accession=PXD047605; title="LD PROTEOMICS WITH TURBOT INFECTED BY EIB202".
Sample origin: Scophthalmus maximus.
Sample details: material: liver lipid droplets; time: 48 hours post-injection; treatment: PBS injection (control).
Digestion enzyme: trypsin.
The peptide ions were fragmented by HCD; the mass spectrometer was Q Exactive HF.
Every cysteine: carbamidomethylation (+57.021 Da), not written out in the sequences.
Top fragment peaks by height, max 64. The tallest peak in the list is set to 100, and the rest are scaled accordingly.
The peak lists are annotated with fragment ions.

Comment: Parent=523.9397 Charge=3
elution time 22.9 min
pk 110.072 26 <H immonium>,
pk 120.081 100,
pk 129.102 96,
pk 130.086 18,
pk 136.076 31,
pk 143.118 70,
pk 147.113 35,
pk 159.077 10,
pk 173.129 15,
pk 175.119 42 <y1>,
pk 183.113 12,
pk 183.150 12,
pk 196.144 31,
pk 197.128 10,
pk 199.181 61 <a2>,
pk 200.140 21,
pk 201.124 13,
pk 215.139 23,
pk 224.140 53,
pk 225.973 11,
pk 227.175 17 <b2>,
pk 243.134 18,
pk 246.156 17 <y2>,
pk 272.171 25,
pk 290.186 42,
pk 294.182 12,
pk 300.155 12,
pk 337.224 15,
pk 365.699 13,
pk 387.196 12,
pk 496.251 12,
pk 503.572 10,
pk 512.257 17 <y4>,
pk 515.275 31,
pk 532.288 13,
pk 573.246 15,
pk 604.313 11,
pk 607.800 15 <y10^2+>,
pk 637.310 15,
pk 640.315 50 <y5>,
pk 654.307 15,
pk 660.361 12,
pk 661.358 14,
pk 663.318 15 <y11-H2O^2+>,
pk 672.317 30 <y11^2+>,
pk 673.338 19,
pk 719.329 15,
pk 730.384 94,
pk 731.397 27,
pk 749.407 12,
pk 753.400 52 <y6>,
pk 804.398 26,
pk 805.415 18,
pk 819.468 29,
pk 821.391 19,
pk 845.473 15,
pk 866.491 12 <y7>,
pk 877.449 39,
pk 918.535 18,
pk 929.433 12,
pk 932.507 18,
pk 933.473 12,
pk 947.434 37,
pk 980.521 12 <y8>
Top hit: LLESM[+15.9949]NLIQEHAR [0.99]
Calculated monoisotopic mass: 1568.7981 Da | Precursor mass error: -0.5 ppm | Matched intensity: 22% | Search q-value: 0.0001